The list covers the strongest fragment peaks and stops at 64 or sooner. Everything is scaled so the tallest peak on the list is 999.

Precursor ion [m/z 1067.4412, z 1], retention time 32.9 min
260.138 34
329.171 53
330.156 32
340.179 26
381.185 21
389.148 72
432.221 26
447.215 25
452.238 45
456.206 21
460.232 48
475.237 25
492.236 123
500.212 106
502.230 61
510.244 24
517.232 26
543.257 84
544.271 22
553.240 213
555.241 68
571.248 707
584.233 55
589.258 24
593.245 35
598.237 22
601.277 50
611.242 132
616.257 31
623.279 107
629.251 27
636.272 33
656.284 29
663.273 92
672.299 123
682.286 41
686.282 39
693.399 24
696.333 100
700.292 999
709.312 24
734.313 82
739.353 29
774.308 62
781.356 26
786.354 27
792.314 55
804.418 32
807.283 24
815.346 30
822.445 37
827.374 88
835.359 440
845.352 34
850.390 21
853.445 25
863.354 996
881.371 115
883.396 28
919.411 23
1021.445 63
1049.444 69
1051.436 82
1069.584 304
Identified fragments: 696.33: y5, 827.37: y6 +M, 500.21: b4, 571.25: b5 +A, 700.29: b6 +E, 863.35: b7 +Y, 553.24: b5-H2O, 682.29: b6-H2O, 845.35: b7-H2O, 543.26: a5, 672.30: a6, 835.36: a7, 1049.44: parent-H2O, 260.14: internal MK, 492.24: internal KAEY
Top hit: [-17.0265]-QEMKAEYW
ID confidence: near certain
Lower-ranked matches: -
Chemical formula: C49H66N10O15S
Error: -8.5 ppm
Explained intensity: 64%
Neutral mass: 1066.434 Da
Order taken from the database: Q1-E2

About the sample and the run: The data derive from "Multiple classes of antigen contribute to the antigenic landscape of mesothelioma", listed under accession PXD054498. Organism: Homo sapiens. Sample details: material: pleural effusion cells; clinical group: epithelioid malignant pleural mesothelioma; extract: HLA class I peptides (W6/32 immunoprecipitation). Measurement was carried out with no protease digestion. The mass spectrometer was Bruker Daltonics timsTOF series.